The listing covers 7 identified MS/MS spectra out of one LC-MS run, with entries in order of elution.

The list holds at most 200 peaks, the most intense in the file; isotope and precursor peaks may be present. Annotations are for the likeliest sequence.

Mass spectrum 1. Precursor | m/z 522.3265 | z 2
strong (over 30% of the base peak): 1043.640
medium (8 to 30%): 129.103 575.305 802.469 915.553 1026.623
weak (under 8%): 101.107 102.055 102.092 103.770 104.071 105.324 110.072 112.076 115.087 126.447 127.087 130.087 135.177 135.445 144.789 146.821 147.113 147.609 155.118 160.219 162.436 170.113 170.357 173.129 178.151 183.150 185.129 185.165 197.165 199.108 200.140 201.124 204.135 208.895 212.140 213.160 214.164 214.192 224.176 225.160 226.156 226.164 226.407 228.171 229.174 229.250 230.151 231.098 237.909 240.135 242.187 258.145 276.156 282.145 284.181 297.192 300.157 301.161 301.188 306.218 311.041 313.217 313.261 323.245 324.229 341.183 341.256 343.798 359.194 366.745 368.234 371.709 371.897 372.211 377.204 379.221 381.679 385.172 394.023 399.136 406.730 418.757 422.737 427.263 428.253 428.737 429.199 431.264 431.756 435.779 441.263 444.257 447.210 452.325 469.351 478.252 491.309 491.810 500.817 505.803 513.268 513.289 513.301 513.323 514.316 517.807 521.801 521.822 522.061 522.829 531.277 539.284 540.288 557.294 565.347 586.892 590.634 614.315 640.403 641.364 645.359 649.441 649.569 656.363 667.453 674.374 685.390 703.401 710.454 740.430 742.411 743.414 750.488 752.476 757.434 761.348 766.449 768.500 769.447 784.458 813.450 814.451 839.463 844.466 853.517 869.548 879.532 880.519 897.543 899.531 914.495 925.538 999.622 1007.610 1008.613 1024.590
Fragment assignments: 147.113 [y1]; 276.156 [y2]; 377.204 [y3]; 478.252 [y4]; 575.305 [y5]; 703.401 [y6]; 802.469 [y7]; 915.553 [y8]; 242.187 [b2]; 341.256 [b3]; 469.351 [b4]; 667.453 [b6]; 768.500 [b7]; 897.543 [b8]; 129.103 [y1-H2O]; 130.087 [y1-NH3]; 258.145 [y2-H2O]; 359.194 [y3-H2O]; 557.294 [y5-H2O]; 685.390 [y6-H2O]; 784.458 [y7-H2O]; 224.176 [b2-H2O]; 225.160 [b2-NH3]; 323.245 [b3-H2O]; 324.229 [b3-NH3]; 452.325 [b4-NH3]; 649.441 [b6-H2O]; 750.488 [b7-H2O]; 879.532 [b8-H2O]; 880.519 [b8-NH3]; 101.107 [a1]; 214.192 [a2]; 313.261 [a3]; 869.548 [a8]; 513.323 [precursor-H2O^2]; 282.145 [PTT-H2O internal]; 300.157 [PTT internal]; 428.253 [KPTT internal]; 429.199 [PTTE internal]; 102.055 [imm(E)]; 226.164 [b2-NH3+i]
Best hit: KLVKPTTEK (almost certain, 99%)
Calculated mass: 1042.6386 Da | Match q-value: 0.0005 | Protein match: Ubiquitin-like modifier-activating enzyme 6 (UBA6, A0AVT1) | Order not fixed by the main ion series: none

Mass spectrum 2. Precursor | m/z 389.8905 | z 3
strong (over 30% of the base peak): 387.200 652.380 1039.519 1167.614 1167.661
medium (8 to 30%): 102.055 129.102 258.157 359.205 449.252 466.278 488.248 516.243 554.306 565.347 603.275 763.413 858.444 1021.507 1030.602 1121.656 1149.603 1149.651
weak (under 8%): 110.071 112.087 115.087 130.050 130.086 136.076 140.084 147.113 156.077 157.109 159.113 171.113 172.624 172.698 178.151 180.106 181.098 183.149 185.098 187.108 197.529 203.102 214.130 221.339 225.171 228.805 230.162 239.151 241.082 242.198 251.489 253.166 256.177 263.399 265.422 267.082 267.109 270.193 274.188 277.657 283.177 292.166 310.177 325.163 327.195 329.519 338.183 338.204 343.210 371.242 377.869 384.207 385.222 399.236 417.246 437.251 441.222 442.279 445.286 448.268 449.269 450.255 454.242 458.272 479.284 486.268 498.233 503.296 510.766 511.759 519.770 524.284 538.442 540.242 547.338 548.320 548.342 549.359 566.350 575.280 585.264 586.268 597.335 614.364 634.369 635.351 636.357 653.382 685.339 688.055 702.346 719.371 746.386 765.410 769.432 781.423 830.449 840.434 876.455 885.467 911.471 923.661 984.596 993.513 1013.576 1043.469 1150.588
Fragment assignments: 156.077 [y1]; 441.222 [y3]; 554.306 [y4]; 277.657 [y4^2]; 769.432 [y6]; 385.222 [y6^2]; 270.193 [b2]; 399.236 [b3]; 486.268 [b4]; 614.364 [b5]; 442.279 [b7^2]; 267.109 [y2-H2O]; 253.166 [b2-NH3]; 597.335 [b5-NH3]; 242.198 [a2]; 371.242 [a3]; 458.272 [a4]; 1167.661 [precursor]; 102.055 [imm(E)]; 110.071 [imm(H)]; 112.087 [imm(R-NH3)]
Best hit: RLESKIREH (highly likely, 90%)
Calculated mass: 1166.6520 Da | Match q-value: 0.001 | Protein match: Keratin, type I cytoskeletal 18 (KRT18, P05783) | Order not fixed by the main ion series: R1-L2
Likely also present: RTEESVRYK (3+, m/z 389.88): 147.113 [y1]; 258.157 [b2]; 310.177 [y2]; 387.200 [b3]; 466.278 [y3]; 516.243 [b4]; 565.347 [y4]; 603.275 [b5]; 652.380 [y5]; 702.346 [b6]; 781.423 [y6]; 858.444 [b7]; 1021.507 [b8]

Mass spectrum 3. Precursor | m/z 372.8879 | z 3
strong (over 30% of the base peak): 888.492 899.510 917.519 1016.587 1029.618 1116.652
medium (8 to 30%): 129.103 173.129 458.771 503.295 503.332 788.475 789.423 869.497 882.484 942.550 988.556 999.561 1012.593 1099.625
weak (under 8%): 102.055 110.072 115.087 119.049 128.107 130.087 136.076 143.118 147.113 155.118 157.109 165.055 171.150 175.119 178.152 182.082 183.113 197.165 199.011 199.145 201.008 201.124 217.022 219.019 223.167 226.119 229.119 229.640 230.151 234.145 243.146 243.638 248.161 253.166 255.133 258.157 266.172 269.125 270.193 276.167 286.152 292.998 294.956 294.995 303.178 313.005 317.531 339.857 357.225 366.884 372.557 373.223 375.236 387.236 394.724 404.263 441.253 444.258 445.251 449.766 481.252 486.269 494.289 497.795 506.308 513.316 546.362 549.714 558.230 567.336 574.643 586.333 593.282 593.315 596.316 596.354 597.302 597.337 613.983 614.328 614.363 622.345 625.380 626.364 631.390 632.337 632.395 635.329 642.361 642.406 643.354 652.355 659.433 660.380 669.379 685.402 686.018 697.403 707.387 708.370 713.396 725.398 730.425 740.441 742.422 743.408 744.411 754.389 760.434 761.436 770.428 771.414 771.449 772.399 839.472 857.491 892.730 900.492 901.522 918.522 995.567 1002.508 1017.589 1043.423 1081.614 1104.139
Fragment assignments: 147.113 [y1]; 248.161 [y2]; 404.263 [y3]; 503.332 [y4]; 631.390 [y5]; 760.434 [y6]; 458.771 [y7^2]; 1029.618 [y8]; 201.124 [b2]; 357.225 [b3]; 486.269 [b4]; 243.638 [b4^2]; 614.328 [b5]; 713.396 [b6]; 869.497 [b7]; 129.103 [y1-H2O]; 130.087 [y1-NH3]; 230.151 [y2-H2O]; 387.236 [y3-NH3]; 614.363 [y5-NH3]; 742.422 [y6-H2O]; 743.408 [y6-NH3]; 899.510 [y7-NH3]; 449.766 [y7-H2O^2]; 1012.593 [y8-NH3]; 506.308 [y8-H2O^2]; 183.113 [b2-H2O]; 596.316 [b5-H2O]; 597.302 [b5-NH3]; 173.129 [a2]; 586.333 [a5]; 685.402 [a6]; 366.884 [precursor-H2O^3]; 1116.652 [precursor]; 102.055 [imm(E)]; 632.395 [y5+i]; 744.411 [y6-NH3+i]; 761.436 [y6+i]
Best hit: SLREQVRTK (almost certain, 99%)
Calculated mass: 1115.6411 Da | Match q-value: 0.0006 | Protein match: Mediator of RNA polymerase II transcription subunit 9 (MED9, Q9NWA0) | Order not fixed by the main ion series: none

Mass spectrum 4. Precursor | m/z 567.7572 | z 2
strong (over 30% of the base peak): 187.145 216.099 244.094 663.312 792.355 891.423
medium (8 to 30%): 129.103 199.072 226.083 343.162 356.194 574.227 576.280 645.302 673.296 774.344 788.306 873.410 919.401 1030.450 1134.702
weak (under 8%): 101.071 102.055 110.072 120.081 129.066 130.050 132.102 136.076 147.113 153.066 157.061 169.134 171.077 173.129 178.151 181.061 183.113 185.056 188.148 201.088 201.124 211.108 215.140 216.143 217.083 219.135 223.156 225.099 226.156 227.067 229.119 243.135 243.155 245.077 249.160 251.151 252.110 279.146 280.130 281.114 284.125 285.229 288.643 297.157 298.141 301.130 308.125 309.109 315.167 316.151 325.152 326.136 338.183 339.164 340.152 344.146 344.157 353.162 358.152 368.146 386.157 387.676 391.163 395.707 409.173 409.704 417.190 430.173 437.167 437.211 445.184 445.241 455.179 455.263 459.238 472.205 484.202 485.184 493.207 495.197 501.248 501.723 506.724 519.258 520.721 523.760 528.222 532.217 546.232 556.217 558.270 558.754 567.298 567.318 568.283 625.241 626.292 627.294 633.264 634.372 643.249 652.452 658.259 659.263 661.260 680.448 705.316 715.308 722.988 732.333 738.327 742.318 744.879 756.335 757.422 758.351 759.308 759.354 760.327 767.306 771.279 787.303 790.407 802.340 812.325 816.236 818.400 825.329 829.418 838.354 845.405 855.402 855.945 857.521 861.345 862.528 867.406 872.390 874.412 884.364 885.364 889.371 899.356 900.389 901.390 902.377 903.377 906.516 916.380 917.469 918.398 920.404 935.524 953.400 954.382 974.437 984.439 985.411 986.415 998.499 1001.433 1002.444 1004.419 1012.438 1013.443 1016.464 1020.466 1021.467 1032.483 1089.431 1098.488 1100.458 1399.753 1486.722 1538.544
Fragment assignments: 132.102 [y1]; 219.135 [y2]; 356.194 [y3]; 519.258 [y4]; 576.280 [y5]; 288.643 [y5^2]; 663.312 [y6]; 792.355 [y7]; 891.423 [y8]; 1020.466 [y9]; 244.094 [b2]; 343.162 [b3]; 472.205 [b4]; 916.380 [b8]; 201.124 [y2-H2O]; 338.183 [y3-H2O]; 501.248 [y4-H2O]; 558.270 [y5-H2O]; 645.302 [y6-H2O]; 774.344 [y7-H2O]; 387.676 [y7-H2O^2]; 873.410 [y8-H2O]; 437.211 [y8-H2O^2]; 226.083 [b2-H2O]; 227.067 [b2-NH3]; 325.152 [b3-H2O]; 326.136 [b3-NH3]; 455.179 [b4-NH3]; 899.356 [b8-NH3]; 985.411 [b9-H2O]; 493.207 [b9-H2O^2]; 216.099 [a2]; 315.167 [a3]; 558.754 [precursor-H2O^2]; 199.072 [ES-H2O internal]; 211.108 [EV-H2O internal]; 217.083 [ES internal]; 225.099 [HS internal]; 229.119 [EV internal]; 298.141 [VES-H2O internal]; 301.130 [YH internal]; 308.125 [SGY internal]; 316.151 [VES internal]; 358.152 [GYH internal]; 437.167 [ESGY internal]; 445.184 [SGYH internal]; 102.055 [imm(E)]; 110.072 [imm(H)]; 136.076 [imm(Y)]; 874.412 [y8-H2O+i]; 986.415 [b9-H2O+i]; 1021.467 [y9+i]
Best hit: NEVESGYHSL (almost certain, 99%)
Calculated mass: 1133.4989 Da | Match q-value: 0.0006 | Protein match: Thymocyte selection-associated high mobility group box protein TOX (TOX, O94900) | Order not fixed by the main ion series: none
Likely also present: TLYEHNNEL (2+, m/z 566.77): 215.140 [b2]; 626.292 [y5]; 758.351 [b6]; 872.390 [b7]; 918.398 [y7]; 1001.433 [b8]

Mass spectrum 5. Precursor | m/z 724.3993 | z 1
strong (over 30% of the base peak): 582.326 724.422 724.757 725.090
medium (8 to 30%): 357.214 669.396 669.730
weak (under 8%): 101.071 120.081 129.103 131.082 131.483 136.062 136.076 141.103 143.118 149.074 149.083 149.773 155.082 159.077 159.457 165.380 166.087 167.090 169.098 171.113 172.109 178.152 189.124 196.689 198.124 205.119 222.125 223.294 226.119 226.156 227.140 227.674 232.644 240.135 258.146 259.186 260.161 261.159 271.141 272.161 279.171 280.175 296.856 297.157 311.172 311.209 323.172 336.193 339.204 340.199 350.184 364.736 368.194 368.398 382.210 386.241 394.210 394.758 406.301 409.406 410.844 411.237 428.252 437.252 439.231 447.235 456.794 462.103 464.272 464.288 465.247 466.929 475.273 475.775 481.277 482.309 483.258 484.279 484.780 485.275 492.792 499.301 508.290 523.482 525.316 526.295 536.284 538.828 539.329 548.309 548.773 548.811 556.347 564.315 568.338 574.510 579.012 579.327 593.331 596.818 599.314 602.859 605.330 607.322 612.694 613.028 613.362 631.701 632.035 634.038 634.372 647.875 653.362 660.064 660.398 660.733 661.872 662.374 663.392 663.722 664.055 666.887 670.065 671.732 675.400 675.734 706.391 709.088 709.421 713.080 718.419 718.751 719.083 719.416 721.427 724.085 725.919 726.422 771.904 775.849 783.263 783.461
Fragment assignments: 189.124 [y2]; 260.161 [y3]; 357.214 [y4]; 428.252 [y5]; 485.275 [y6]; 582.326 [y7]; 653.362 [y8]; 240.135 [b3]; 297.157 [b4]; 368.194 [b5]; 465.247 [b6]; 536.284 [b7]; 607.322 [b8]; 171.113 [y2-H2O]; 339.204 [y4-H2O]; 350.184 [b5-H2O]; 447.235 [b6-H2O]; 340.199 [a5]; 437.252 [a6]; 508.290 [a7]; 579.327 [a8]; 706.391 [precursor-H2O]; 141.103 [AP-CO internal]; 155.082 [PG internal]; 169.098 [AP internal]; 226.119 [APG internal]; 311.172 [APAA internal]; 323.172 [PGAP internal]; 394.210 [PGAPA internal]
Best hit: AAPGAPAAV (almost certain, 99%)
Calculated mass: 723.3915 Da | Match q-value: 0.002 | Protein match: Tumor suppressor ARF (CDKN2A, Q8N726) | Order not fixed by the main ion series: none

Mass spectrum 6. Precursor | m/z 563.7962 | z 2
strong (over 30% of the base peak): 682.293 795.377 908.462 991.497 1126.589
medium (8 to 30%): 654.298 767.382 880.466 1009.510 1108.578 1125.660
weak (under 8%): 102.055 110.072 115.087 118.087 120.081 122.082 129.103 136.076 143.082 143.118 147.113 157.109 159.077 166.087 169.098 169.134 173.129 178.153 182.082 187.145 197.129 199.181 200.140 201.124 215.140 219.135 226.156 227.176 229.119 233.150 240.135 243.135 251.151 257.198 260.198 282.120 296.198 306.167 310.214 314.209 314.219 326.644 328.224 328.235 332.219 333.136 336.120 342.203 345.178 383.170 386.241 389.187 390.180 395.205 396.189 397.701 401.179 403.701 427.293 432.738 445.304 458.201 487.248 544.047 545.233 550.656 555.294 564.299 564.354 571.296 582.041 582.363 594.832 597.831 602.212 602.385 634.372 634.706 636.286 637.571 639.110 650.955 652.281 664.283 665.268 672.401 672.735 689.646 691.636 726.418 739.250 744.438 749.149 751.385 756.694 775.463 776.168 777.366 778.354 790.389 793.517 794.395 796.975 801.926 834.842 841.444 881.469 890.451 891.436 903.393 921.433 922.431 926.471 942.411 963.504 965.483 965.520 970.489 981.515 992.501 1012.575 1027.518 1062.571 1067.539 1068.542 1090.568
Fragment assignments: 118.087 [y1]; 219.135 [y2]; 332.219 [y3]; 445.304 [y4]; 582.363 [y5]; 726.418 [y7]; 841.444 [y8]; 970.489 [y9]; 401.179 [b3]; 458.201 [b4]; 545.233 [b5]; 682.293 [b6]; 795.377 [b7]; 908.462 [b8]; 1009.510 [b9]; 201.124 [y2-H2O]; 314.209 [y3-H2O]; 427.293 [y4-H2O]; 383.170 [b3-H2O]; 664.283 [b6-H2O]; 665.268 [b6-NH3]; 333.136 [b6-NH3^2]; 777.366 [b7-H2O]; 778.354 [b7-NH3]; 389.187 [b7-H2O^2]; 890.451 [b8-H2O]; 891.436 [b8-NH3]; 991.497 [b9-H2O]; 654.298 [a6]; 767.382 [a7]; 880.466 [a8]; 981.515 [a9]; 1126.589 [precursor]; 187.145 [LT-CO internal]; 197.129 [LT-H2O internal]; 199.181 [IL-CO internal]; 215.140 [LT internal]; 227.176 [IL internal]; 251.151 [HI internal]; 282.120 [GSH internal]; 310.214 [ILT-H2O internal]; 328.224 [ILT internal]; 395.205 [GSHI internal]; 102.055 [imm(E)]; 110.072 [imm(H)]; 881.469 [a8+i]; 992.501 [b9-H2O+i]
Best hit: REDGSHILTV (almost certain, 99%)
Calculated mass: 1125.5778 Da | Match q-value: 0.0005 | Protein match: DmX-like protein 1 (DMXL1, Q9Y485) | Order not fixed by the main ion series: none

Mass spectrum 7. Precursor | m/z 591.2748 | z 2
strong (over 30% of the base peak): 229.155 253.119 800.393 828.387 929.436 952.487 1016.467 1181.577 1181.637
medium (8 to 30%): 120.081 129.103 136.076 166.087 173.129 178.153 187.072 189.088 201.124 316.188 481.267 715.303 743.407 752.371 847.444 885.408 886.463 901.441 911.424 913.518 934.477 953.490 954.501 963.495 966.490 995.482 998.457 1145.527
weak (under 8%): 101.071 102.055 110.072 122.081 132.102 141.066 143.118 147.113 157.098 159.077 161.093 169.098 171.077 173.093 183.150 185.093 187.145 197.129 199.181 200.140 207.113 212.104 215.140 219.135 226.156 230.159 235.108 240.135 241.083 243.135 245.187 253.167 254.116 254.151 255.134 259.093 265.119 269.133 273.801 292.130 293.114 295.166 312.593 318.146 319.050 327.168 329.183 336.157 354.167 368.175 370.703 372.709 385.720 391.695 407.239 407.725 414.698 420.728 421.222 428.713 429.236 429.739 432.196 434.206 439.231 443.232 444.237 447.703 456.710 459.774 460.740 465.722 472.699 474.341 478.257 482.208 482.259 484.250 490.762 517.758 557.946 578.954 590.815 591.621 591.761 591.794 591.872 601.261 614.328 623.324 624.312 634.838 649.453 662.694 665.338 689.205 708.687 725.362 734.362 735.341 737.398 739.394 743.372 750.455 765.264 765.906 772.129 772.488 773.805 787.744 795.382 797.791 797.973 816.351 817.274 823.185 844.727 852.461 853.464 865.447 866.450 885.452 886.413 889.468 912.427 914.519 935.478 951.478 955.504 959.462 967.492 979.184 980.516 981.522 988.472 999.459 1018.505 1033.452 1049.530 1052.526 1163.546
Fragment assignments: 166.087 [y1]; 253.119 [y2]; 354.167 [y3]; 737.398 [y6]; 995.482 [y8]; 187.072 [b2]; 601.261 [b5]; 715.303 [b6]; 828.387 [b7]; 414.698 [b7^2]; 929.436 [b8]; 1016.467 [b9]; 235.108 [y2-H2O]; 336.157 [y3-H2O]; 292.130 [b5-H2O^2]; 911.424 [b8-H2O]; 456.710 [b8-NH3^2]; 998.457 [b9-H2O]; 159.077 [a2]; 800.393 [a7]; 901.441 [a8]; 988.472 [a9]; 329.183 [NIT internal]; 102.055 [imm(E)]; 120.081 [imm(F)]; 912.427 [b8-H2O+i]; 999.459 [b9-H2O+i]
Best hit: GEEERNITSF (almost certain, 99%)
Calculated mass: 1180.5360 Da | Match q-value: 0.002 | Protein match: Galectin-8 (LGALS8, O00214) | Order not fixed by the main ion series: G1-E2

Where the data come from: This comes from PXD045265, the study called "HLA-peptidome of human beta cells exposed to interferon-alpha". The sample analysed here came from Homo sapiens. Sample conditions: strain: ECN90 beta-cell line; material: pancreatic beta cells; treatment: interferon-alpha; fraction: odd HPLC fractions pool. Which protease was used? None; the peptides were measured undigested. Analysis was carried out on Q Exactive HF.